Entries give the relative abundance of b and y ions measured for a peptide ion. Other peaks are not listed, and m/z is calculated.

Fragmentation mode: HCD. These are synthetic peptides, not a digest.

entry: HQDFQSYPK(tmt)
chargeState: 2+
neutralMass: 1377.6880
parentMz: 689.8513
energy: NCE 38
m_z: [266.125,376.276,381.152,473.328,528.220,636.392,656.279,723.424,851.482,906.374,998.551,1113.578,1241.636]
abundance: [0.32,0.25,0.12,1.00,0.07,0.19,0.06,0.26,0.11,0.04,0.10,0.14,0.05]
ion: ["b2","y1","b3","y2","b4","y3","b5","y4","y5","b7","y6","y7","y8"]

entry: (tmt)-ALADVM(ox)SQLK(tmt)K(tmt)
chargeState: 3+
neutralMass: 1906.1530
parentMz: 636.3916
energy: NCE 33
m_z: [301.207,367.270,376.276,414.291,485.328,487.842,531.358,600.355,604.875,654.410,699.424,711.923,733.534,747.442,766.450,803.984,846.459,846.618,1061.708]
abundance: [0.52,0.14,0.41,0.35,0.14,0.35,0.27,1.00,0.11,0.61,0.24,0.09,0.18,0.15,0.15,0.20,0.06,0.11,0.06]
ion: ["b1","y2++","y1","b2","b3","y4++","y5++","b4","y6++","y7++","b5","y8++","y2","y9++","b10++","y10++","b6","y3","y5"]

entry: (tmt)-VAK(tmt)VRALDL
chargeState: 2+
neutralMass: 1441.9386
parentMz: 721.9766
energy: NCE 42
m_z: [132.102,247.129,329.239,400.276,428.805,506.855,542.374,557.861,587.351,598.916,656.429,686.420,757.534,856.602,1012.703,1043.677,1114.715]
abundance: [0.01,0.04,0.38,0.18,0.09,0.30,0.16,0.02,0.08,0.16,1.00,0.06,0.07,0.05,0.03,0.05,0.22]
ion: ["y1","y2","b1","b2","b4++","b5++","b6++","y8++","y5","b7++","b8++","y6","b3","b4","b5","y7","y8"]

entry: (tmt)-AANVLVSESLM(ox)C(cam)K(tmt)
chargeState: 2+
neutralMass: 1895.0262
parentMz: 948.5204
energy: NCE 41
m_z: [301.207,372.244,376.276,486.287,536.306,585.356,683.342,698.440,797.508,884.540,1013.583,1099.532,1100.615,1213.699]
abundance: [0.42,0.35,0.32,1.00,0.25,0.73,0.02,0.62,0.29,0.11,0.08,0.01,0.08,0.02]
ion: ["b1","b2","y1","b3","y2","b4","y3","b5","b6","b7","b8","y7","b9","b10"]

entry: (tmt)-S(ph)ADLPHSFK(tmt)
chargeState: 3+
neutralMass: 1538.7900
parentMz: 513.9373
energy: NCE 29
m_z: [374.221,376.276,397.169,422.748,465.718,479.290,509.234,523.344,572.322,583.233,610.376,696.317,747.435,793.369,844.488]
abundance: [0.30,0.22,0.06,0.33,0.33,0.34,0.13,0.48,0.03,0.53,1.00,0.64,0.21,0.05,0.03]
ion: ["y4++","y1","b1","y5++","b6++","y6++","b7++","y2","y8++","b3","y3","b4","y4","b5","y5"]

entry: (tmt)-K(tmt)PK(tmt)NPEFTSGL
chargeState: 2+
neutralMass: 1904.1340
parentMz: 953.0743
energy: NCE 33
m_z: [189.123,276.155,377.203,524.271,587.428,626.921,684.481,691.442,750.367,764.976,815.500,859.016,864.410,887.527,1041.739,1155.782,1318.720,1381.877]
abundance: [0.02,0.03,0.02,0.02,1.00,0.04,0.02,0.99,0.12,0.77,0.62,0.48,0.02,0.38,0.04,0.17,0.53,0.03]
ion: ["y2","y3","y4","y5","b1","b5++","b2","b6++","y7","b7++","b8++","b9++","y8","b10++","b3","b4","y10","b6"]

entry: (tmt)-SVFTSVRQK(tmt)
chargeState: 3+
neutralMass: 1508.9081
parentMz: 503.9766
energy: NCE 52
m_z: [317.202,376.276,416.271,503.798,504.334,563.339,664.387,751.419,850.487]
abundance: [0.81,0.44,1.00,0.02,0.31,0.44,0.18,0.10,0.03]
ion: ["b1","y1","b2","b7++","y2","b3","b4","b5","b6"]

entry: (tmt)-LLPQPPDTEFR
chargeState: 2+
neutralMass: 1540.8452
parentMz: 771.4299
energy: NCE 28
m_z: [175.119,322.187,343.254,431.209,456.338,543.764,552.278,553.391,600.306,681.450,764.357,861.410,989.469,990.582,1086.521,1199.605,1220.672,1367.741]
abundance: [0.10,0.30,0.54,0.02,1.00,0.01,0.36,0.03,0.03,0.30,0.02,0.18,0.01,0.13,0.57,0.12,0.07,0.02]
ion: ["y1","y2","b1","y7++","b2","y9++","y4","b3","y10++","b4","y6","y7","y8","b7","y9","y10","b9","b10"]

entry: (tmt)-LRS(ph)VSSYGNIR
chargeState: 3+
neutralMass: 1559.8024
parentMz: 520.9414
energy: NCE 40
m_z: [175.119,250.181,288.203,333.681,343.254,402.246,459.267,470.247,499.355,622.331,709.363,796.395,895.463]
abundance: [1.00,0.96,0.55,0.38,0.22,0.08,0.77,0.13,0.08,0.44,0.48,0.53,0.24]
ion: ["y1","b2++","y2","b3++","b1","y3","y4","b6++","b2","y5","y6","y7","y8"]

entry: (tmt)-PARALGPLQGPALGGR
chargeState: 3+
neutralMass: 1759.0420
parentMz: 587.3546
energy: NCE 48
m_z: [175.119,232.140,277.684,289.162,313.203,369.745,398.260,402.246,446.782,473.283,483.280,503.324,567.353,570.336,595.864,627.357,755.416,795.504,868.500,965.553,1005.641,1022.574,1135.658,1190.721,1206.695]
abundance: [1.00,0.13,0.42,0.30,0.08,0.04,0.69,0.31,0.33,0.25,0.03,0.24,0.33,0.29,0.42,0.50,0.22,0.14,0.10,0.08,0.05,0.15,0.05,0.04,0.05]
ion: ["y1","y2","b3++","y3","b4++","b5++","b2","y4","b7++","y5","y10++","b8++","b9++","y6","b10++","y7","y8","b6","y9","y10","b8","y11","y12","b10","y13"]

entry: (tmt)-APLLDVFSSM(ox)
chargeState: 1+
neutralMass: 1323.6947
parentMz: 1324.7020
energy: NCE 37
m_z: [166.053,253.085,301.207,340.117,398.260,511.344,624.428,739.455,838.524,985.592,1072.624]
abundance: [0.02,0.02,0.44,0.01,0.09,0.27,0.16,1.00,0.20,0.10,0.04]
ion: ["y1","y2","b1","y3","b2","b3","b4","b5","b6","b7","b8"]